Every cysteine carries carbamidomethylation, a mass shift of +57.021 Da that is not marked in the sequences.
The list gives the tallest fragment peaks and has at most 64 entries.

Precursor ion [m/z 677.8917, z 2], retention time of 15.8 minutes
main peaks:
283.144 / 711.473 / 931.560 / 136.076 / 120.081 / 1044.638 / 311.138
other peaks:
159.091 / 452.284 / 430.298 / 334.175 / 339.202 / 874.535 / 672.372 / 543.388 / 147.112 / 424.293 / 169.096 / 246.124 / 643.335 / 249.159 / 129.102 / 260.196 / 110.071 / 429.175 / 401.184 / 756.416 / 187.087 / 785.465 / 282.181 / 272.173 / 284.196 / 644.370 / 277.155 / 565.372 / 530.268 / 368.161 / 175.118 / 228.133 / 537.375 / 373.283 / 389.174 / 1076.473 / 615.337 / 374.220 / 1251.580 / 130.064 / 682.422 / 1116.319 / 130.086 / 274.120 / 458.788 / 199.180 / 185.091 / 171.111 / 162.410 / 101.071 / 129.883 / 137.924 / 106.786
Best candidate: FYLGYPALGLLK - 0.99
Modifications: none
Theoretical neutral mass: 1353.7697 Da
Share of listed intensity explained: 78%
Bond coverage: 9 of 11
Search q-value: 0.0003
Measured neutral mass: 1353.769 Da
Residues the ladder does not order: F1-Y2, P6-A7
Fragment matches: y1+ at 147.112, y2+ at 260.196, y3+ at 373.283, y4+ at 430.298, y5+ at 543.388, y7+ at 711.473, y8+ at 874.535, y9+ at 931.560, y10+ at 1044.638, b2+ at 311.138, y1-H2O+ at 129.102, y1-NH3+ at 130.086, a2+ at 283.144, int(PA) at 169.096, int(LG) at 171.111, int(YL-CO) at 249.159, int(YL) at 277.155, int(PAL) at 282.181, int(LGL) at 284.196, int(YLG) at 334.175, int(PALG) at 339.202, int(PALGL) at 452.284, int(PALGLL) at 565.372, imm(F) at 120.081, imm(Y) at 136.076

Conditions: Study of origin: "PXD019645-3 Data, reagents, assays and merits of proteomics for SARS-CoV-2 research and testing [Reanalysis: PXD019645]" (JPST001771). Cleaved with trypsin. Measurements were performed with Orbitrap Fusion Lumos as the instrument.